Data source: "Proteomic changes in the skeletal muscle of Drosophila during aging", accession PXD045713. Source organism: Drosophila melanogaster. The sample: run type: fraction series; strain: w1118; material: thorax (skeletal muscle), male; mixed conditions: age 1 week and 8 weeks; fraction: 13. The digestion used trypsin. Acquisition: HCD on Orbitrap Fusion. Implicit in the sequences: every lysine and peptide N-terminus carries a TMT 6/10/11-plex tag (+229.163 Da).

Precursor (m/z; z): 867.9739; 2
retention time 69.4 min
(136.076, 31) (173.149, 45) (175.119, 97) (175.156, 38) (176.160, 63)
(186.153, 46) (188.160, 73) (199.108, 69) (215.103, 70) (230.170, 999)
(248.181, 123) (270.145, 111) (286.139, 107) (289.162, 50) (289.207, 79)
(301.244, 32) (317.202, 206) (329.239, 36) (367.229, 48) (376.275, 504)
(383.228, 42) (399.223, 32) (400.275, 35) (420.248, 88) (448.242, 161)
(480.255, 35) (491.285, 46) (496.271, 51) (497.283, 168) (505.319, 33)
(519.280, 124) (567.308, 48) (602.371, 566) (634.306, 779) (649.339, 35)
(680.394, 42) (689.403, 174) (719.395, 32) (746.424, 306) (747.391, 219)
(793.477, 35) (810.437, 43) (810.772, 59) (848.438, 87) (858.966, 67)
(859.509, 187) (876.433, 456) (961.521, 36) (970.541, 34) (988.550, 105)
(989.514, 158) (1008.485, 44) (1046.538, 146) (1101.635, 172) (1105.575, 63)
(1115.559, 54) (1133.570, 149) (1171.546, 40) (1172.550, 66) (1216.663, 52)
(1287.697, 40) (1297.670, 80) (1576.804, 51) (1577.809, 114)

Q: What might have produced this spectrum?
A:
* SMADLELGSPEK, near certain

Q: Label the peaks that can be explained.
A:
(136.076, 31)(n/a) (173.149, 45)(n/a) (175.119, 97)(n/a) (175.156, 38)(n/a) (176.160, 63)(n/a)
(186.153, 46)(n/a) (188.160, 73)(n/a) (199.108, 69)(n/a) (215.103, 70)(n/a) (230.170, 999)(intact tag)
(248.181, 123)(n/a) (270.145, 111)(n/a) (286.139, 107)(n/a) (289.162, 50)(n/a) (289.207, 79)(a1)
(301.244, 32)(n/a) (317.202, 206)(b1) (329.239, 36)(n/a) (367.229, 48)(n/a) (376.275, 504)(y1)
(383.228, 42)(n/a) (399.223, 32)(n/a) (400.275, 35)(n/a) (420.248, 88)(a2) (448.242, 161)(b2)
(480.255, 35)(n/a) (491.285, 46)(a3) (496.271, 51)(n/a) (497.283, 168)(n/a) (505.319, 33)(y2)
(519.280, 124)(b3) (567.308, 48)(n/a) (602.371, 566)(y3) (634.306, 779)(b4) (649.339, 35)(n/a)
(680.394, 42)(n/a) (689.403, 174)(y4) (719.395, 32)(a5) (746.424, 306)(y5) (747.391, 219)(b5)
(793.477, 35)(n/a) (810.437, 43)(n/a) (810.772, 59)(n/a) (848.438, 87)(a6) (858.966, 67)(parent-H2O^2)
(859.509, 187)(y6) (876.433, 456)(b6) (961.521, 36)(a7) (970.541, 34)(y7-H2O) (988.550, 105)(y7)
(989.514, 158)(b7) (1008.485, 44)(n/a) (1046.538, 146)(b8) (1101.635, 172)(y8) (1105.575, 63)(a9)
(1115.559, 54)(b9-H2O) (1133.570, 149)(b9) (1171.546, 40)(n/a) (1172.550, 66)(n/a) (1216.663, 52)(y9)
(1287.697, 40)(y10) (1297.670, 80)(n/a) (1576.804, 51)(n/a) (1577.809, 114)(n/a)